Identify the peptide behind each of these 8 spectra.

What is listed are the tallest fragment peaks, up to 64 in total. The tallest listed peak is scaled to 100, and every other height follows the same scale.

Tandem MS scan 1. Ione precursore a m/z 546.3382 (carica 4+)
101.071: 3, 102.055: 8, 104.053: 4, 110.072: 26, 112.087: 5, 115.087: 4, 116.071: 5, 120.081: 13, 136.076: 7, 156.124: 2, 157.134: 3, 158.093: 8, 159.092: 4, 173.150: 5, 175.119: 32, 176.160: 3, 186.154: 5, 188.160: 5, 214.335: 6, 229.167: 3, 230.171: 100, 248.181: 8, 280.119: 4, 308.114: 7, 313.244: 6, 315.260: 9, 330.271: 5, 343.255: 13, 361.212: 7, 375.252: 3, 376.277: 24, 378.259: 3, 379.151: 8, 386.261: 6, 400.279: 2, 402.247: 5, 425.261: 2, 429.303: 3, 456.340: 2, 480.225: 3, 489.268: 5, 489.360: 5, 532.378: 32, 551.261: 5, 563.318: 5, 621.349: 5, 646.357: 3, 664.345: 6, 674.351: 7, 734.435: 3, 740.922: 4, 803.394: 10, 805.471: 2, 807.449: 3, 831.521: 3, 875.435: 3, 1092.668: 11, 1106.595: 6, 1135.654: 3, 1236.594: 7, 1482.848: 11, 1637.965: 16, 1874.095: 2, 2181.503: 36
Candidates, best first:
#1 [TMT6plex]-LIFK[TMT6plex]GQYK[TMT6plex]DNIR: 0.90
Modified residues: a TMT 6/10/11-plex tag on the N-terminus, a TMT 6/10/11-plex tag on K4 and a TMT 6/10/11-plex tag on K8 | Mass error: -0.3 ppm | Backbone bonds with an ion: 4 of 11 | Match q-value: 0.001 | Precursor neutral mass: 2181.324 Da | Order not fixed by the main ion series: F3-D9, N10-I11
Fragment ions:
| m/z | ion |
|---|---|
| 101.071 | imm. Q |
| 112.087 | imm. R-NH3 |
| 120.081 | imm. F |
| 136.076 | imm. Y |
| 158.093 | y1-NH3 |
| 175.119 | y1 |
| 230.171 | tag ion |
| 315.260 | a1 |
| 343.255 | b1 |
| 402.247 | y3 |
| 456.340 | b2 |

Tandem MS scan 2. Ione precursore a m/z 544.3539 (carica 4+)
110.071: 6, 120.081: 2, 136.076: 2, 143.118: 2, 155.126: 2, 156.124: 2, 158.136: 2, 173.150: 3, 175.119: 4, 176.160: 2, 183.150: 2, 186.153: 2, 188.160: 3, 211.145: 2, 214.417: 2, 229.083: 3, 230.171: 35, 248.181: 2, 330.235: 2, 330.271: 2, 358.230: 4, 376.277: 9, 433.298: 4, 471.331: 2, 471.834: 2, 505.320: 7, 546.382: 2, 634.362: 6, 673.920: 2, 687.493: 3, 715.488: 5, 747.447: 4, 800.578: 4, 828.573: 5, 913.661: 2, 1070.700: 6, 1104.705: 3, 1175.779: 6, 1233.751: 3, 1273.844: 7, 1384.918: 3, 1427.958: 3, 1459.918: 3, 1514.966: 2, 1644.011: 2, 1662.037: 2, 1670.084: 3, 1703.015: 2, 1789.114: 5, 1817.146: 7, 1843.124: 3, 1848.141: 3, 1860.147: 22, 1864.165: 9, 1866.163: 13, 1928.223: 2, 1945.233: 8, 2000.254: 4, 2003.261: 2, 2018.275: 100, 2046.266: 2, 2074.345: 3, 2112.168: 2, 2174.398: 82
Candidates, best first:
#1 [TMT6plex]-QK[TMT6plex]LLEK[TMT6plex]IEEK[TMT6plex]: 0.99
Modified residues: a TMT 6/10/11-plex tag on the N-terminus, a TMT 6/10/11-plex tag on K2, a TMT 6/10/11-plex tag on K6 and a TMT 6/10/11-plex tag on K10 | Mass error: +0.4 ppm | Backbone bonds with an ion: 9 of 9 | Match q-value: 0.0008 | Precursor neutral mass: 2173.386 Da | Order not fixed by the main ion series: none
Fragment ions:
| m/z | ion |
|---|---|
| 230.171 | tag ion |
| 330.235 | a1 |
| 358.230 | b1 |
| 376.277 | y1 |
| 471.331 | b4 2+ |
| 471.834 | b4 2+ M+1 |
| 505.320 | y2 |
| 634.362 | y3 |
| 673.920 | y7 2+ |
| 687.493 | a2 |
| 715.488 | b2 |
| 747.447 | y4 |
| 800.578 | a3 |
| 828.573 | b3 |
| 1070.700 | b5 |
| 1104.705 | y5 |
| 1233.751 | y6 |
| 1427.958 | b6 |
| 1459.918 | y8 |
| 1670.084 | b8 |
| 2174.398 | precursor |

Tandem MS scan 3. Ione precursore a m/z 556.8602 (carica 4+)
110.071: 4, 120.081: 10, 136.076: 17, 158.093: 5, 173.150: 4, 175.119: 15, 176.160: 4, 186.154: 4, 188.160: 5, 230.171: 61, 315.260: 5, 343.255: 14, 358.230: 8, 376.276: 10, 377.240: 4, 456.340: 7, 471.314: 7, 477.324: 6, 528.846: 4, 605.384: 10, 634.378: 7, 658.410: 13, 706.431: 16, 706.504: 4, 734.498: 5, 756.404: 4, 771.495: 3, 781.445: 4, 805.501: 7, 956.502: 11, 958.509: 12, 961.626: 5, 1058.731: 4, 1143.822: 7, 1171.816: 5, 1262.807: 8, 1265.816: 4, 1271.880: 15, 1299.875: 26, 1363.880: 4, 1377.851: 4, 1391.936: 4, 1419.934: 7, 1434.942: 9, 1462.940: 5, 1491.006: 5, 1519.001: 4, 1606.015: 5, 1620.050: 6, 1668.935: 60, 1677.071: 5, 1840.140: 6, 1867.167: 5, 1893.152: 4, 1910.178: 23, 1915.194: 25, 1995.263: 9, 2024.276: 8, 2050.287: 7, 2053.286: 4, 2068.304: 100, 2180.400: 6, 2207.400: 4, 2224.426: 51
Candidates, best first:
#1 [TMT6plex]-FK[TMT6plex]LNTK[TMT6plex]VTGATK[TMT6plex]: 0.90
Modified residues: a TMT 6/10/11-plex tag on the N-terminus, a TMT 6/10/11-plex tag on K2, a TMT 6/10/11-plex tag on K6 and a TMT 6/10/11-plex tag on K12 | Mass error: -0.4 ppm | Backbone bonds with an ion: 10 of 11 | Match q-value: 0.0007 | Precursor neutral mass: 2223.412 Da | Order not fixed by the main ion series: T5-K6
Fragment ions:
| m/z | ion |
|---|---|
| 120.081 | imm. F |
| 230.171 | tag ion |
| 376.276 | y1 |
| 377.240 | b1 |
| 477.324 | y2 |
| 605.384 | y4 |
| 706.431 | y5 |
| 706.504 | a2 |
| 734.498 | b2 |
| 805.501 | y6 |
| 961.626 | b4 |
| 1377.851 | y9 |
| 1391.936 | a6 |
| 1419.934 | b6 |
| 1491.006 | a7 |
| 1519.001 | b7 |
| 1620.050 | b8 |
| 1677.071 | b9 |
| 2224.426 | precursor |

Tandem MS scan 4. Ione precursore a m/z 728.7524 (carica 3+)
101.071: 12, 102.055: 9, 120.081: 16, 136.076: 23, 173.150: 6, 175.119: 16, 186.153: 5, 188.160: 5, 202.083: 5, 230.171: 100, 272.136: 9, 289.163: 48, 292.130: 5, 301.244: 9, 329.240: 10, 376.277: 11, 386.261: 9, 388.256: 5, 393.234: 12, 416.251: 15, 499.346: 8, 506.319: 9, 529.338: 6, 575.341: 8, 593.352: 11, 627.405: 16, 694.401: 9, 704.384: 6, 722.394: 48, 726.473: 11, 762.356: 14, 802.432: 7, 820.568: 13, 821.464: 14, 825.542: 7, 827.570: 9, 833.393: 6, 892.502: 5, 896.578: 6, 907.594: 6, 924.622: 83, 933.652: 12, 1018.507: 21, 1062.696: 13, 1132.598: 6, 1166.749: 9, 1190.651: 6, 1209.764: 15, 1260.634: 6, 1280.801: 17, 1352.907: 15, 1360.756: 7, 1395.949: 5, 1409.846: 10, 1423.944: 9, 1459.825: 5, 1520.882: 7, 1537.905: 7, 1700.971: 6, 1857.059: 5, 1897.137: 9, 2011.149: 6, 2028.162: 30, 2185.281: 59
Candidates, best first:
#1 [TMT6plex]-WIGSETDLEPPVVK[TMT6plex]R: 0.99
Modified residues: a TMT 6/10/11-plex tag on the N-terminus and a TMT 6/10/11-plex tag on K14 | Mass error: -0.1 ppm | Backbone bonds with an ion: 7 of 14 | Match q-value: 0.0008 | Precursor neutral mass: 2183.235 Da | Order not fixed by the main ion series: G3-E5, T6-D7, L8-E9, P11-K14
Fragment ions:
| m/z | ion |
|---|---|
| 102.055 | imm. E |
| 175.119 | y1 |
| 230.171 | tag ion |
| 388.256 | a1 |
| 416.251 | b1 |
| 529.338 | b2 |
| 802.432 | b5 |
| 827.570 | y5 |
| 907.594 | y6-NH3 |
| 924.622 | y6 |
| 1018.507 | b7 |
| 1166.749 | y8 |
| 1260.634 | b9 |

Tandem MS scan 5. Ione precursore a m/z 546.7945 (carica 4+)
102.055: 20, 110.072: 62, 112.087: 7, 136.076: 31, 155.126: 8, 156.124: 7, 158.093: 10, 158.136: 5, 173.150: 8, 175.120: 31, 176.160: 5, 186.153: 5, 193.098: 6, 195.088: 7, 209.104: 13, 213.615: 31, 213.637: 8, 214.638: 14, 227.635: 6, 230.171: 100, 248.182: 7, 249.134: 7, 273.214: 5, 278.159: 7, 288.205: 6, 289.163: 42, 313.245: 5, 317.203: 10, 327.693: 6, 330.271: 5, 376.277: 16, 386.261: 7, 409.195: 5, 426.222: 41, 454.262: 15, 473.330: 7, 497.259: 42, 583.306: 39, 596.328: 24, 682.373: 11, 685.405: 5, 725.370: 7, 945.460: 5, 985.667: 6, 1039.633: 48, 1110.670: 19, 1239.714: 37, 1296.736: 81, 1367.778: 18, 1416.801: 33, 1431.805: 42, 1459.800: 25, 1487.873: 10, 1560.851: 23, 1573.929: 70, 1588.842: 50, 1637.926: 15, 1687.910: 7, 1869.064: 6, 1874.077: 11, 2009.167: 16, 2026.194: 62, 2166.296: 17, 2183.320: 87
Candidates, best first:
#1 [TMT6plex]-SHEVK[TMT6plex]AEGYEVAHGGR: 0.99
Modified residues: a TMT 6/10/11-plex tag on the N-terminus and a TMT 6/10/11-plex tag on K5 | Mass error: -0.0 ppm | Backbone bonds with an ion: 14 of 15 | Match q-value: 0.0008 | Precursor neutral mass: 2183.149 Da | Order not fixed by the main ion series: none
Fragment ions:
| m/z | ion |
|---|---|
| 102.055 | imm. E |
| 110.072 | imm. H |
| 112.087 | imm. R-NH3 |
| 136.076 | imm. Y |
| 158.093 | y1-NH3 |
| 175.120 | y1 |
| 195.088 | internal HG |
| 209.104 | internal AH |
| 213.615 | y4 2+ |
| 227.635 | b2 2+ |
| 230.171 | tag ion |
| 249.134 | y5 2+ |
| 289.163 | y3 |
| 317.203 | b1 |
| 409.195 | y4-NH3 |
| 426.222 | y4 |
| 454.262 | b2 |
| 497.259 | y5 |
| 583.306 | b3 |
| 596.328 | y6 |
| 682.373 | b4 |
| 725.370 | y7 |
| 945.460 | y9 |
| 1039.633 | b5 |
| 1110.670 | b6 |
| 1239.714 | b7 |
| 1296.736 | b8 |
| 1431.805 | a9 |
| 1459.800 | b9 |
| 1560.851 | a10 |
| 1588.842 | b10 |
| 1687.910 | b11 |

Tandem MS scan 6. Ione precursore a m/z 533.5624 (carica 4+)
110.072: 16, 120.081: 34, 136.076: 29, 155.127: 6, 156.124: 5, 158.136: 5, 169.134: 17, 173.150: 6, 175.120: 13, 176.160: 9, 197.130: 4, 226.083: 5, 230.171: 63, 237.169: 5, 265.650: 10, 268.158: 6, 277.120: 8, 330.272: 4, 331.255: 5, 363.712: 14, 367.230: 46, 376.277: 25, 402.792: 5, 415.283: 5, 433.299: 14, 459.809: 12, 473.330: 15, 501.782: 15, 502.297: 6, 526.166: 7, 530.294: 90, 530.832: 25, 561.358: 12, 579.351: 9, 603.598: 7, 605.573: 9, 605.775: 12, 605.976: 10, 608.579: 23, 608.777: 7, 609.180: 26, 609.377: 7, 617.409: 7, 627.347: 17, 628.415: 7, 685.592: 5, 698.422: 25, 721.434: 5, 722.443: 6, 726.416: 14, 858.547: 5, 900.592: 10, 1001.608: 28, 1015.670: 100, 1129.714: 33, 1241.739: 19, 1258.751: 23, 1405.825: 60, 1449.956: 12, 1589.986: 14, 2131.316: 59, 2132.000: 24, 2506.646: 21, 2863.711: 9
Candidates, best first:
#1 [TMT6plex]-HYPVFENPK[TMT6plex]QGK[TMT6plex]: 0.99
Modified residues: a TMT 6/10/11-plex tag on the N-terminus, a TMT 6/10/11-plex tag on K9 and a TMT 6/10/11-plex tag on K12 | Mass error: +0.5 ppm | Backbone bonds with an ion: 11 of 11 | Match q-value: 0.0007 | Precursor neutral mass: 2130.220 Da | Order not fixed by the main ion series: none
Fragment ions:
| m/z | ion |
|---|---|
| 110.072 | imm. H |
| 120.081 | imm. F |
| 136.076 | imm. Y |
| 169.134 | internal PV-CO |
| 197.130 | internal PV |
| 230.171 | tag ion |
| 265.650 | b2 2+ |
| 277.120 | internal FE |
| 363.712 | b4 2+ |
| 367.230 | b1 |
| 376.277 | y1 |
| 433.299 | y2 |
| 459.809 | y4 2+ |
| 502.297 | y9 3+ |
| 530.294 | b2 |
| 561.358 | y3 |
| 627.347 | b3 |
| 698.422 | a4 |
| 726.416 | b4 |
| 1015.670 | y5 |
| 1129.714 | y6 |
| 1241.739 | y7-NH3 |
| 1258.751 | y7 |
| 1405.825 | y8 |

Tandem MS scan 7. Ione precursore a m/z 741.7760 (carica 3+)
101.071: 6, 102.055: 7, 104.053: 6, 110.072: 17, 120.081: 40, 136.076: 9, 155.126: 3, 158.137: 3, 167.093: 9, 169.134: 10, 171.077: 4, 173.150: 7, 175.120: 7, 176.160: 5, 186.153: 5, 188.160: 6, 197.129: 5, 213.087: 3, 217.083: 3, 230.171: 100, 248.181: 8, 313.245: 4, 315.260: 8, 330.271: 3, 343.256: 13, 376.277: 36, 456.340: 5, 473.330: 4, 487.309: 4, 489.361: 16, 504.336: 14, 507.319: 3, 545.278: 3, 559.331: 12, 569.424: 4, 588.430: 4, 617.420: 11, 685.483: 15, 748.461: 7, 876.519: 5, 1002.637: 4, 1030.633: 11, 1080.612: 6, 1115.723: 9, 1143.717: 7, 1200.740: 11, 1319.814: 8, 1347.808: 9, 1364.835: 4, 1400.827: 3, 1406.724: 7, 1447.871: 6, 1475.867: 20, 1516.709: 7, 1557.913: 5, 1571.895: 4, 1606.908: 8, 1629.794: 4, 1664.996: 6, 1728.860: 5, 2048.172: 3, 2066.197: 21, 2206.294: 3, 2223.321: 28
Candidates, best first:
#1 [TMT6plex]-LTDK[TMT6plex]NLGFQMLQK[TMT6plex]: 0.99
Modified residues: a TMT 6/10/11-plex tag on the N-terminus, a TMT 6/10/11-plex tag on K4 and a TMT 6/10/11-plex tag on K13 | Mass error: -0.2 ppm | Backbone bonds with an ion: 10 of 12 | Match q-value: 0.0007 | Precursor neutral mass: 2222.306 Da | Order not fixed by the main ion series: T2-D3, K4-N5
Fragment ions:
| m/z | ion |
|---|---|
| 101.071 | imm. Q |
| 104.053 | imm. M |
| 120.081 | imm. F |
| 230.171 | tag ion |
| 315.260 | a1 |
| 343.256 | b1 |
| 376.277 | y1 |
| 487.309 | y2-NH3 |
| 504.336 | y2 |
| 559.331 | b3 |
| 617.420 | y3 |
| 748.461 | y4 |
| 876.519 | y5 |
| 1002.637 | a5 |
| 1030.633 | b5 |
| 1080.612 | y7 |
| 1115.723 | a6 |
| 1143.717 | b6 |
| 1200.740 | b7 |
| 1319.814 | a8 |
| 1347.808 | b8 |
| 1447.871 | a9 |
| 1475.867 | b9 |
| 1606.908 | b10 |
| 1664.996 | y10 |
| 2223.321 | precursor |

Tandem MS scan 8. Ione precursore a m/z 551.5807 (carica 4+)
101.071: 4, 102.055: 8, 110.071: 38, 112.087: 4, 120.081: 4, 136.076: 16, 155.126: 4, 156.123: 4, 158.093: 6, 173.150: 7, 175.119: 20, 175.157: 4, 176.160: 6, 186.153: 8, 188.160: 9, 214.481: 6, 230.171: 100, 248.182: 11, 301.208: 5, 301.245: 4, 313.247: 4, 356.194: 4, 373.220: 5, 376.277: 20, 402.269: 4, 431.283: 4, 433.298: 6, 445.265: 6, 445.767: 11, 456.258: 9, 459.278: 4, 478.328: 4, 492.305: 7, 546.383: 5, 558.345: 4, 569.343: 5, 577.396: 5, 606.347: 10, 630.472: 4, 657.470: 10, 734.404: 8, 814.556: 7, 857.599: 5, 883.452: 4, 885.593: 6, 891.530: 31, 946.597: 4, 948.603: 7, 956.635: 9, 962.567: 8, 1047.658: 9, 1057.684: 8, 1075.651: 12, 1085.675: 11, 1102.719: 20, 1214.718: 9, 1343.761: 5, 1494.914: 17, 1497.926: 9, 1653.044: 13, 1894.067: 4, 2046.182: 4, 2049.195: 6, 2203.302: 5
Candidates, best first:
#1 [TMT6plex]-AK[TMT6plex]VGAAEEELQK[TMT6plex]SR: 0.90
Modified residues: a TMT 6/10/11-plex tag on the N-terminus, a TMT 6/10/11-plex tag on K2 and a TMT 6/10/11-plex tag on K12 | Mass error: -0.2 ppm | Backbone bonds with an ion: 8 of 13 | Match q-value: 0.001 | Precursor neutral mass: 2202.294 Da | Order not fixed by the main ion series: K2-G4, L10-S13
Fragment ions:
| m/z | ion |
|---|---|
| 101.071 | imm. Q |
| 102.055 | imm. E |
| 112.087 | imm. R-NH3 |
| 158.093 | y1-NH3 |
| 175.119 | y1 |
| 230.171 | tag ion |
| 301.208 | b1 |
| 630.472 | a2 |
| 814.556 | b4 |
| 857.599 | a5 |
| 885.593 | b5 |
| 956.635 | b6 |
| 1057.684 | a7 |
| 1085.675 | b7 |
| 1214.718 | b8 |
| 1343.761 | b9 |
| 2203.302 | precursor |

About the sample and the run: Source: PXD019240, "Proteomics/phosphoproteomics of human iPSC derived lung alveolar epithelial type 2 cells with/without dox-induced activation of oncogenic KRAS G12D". Material from Homo sapiens was analysed. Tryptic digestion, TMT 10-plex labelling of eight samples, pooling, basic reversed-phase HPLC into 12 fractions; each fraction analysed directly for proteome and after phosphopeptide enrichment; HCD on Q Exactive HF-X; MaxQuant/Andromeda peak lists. Digestion of the proteins employed trypsin. The mass spectrometer used for acquisition was Q Exactive HF-X. The peak lists were processed by MaxQuant, which moves fragments of known charge to their 1+ m/z.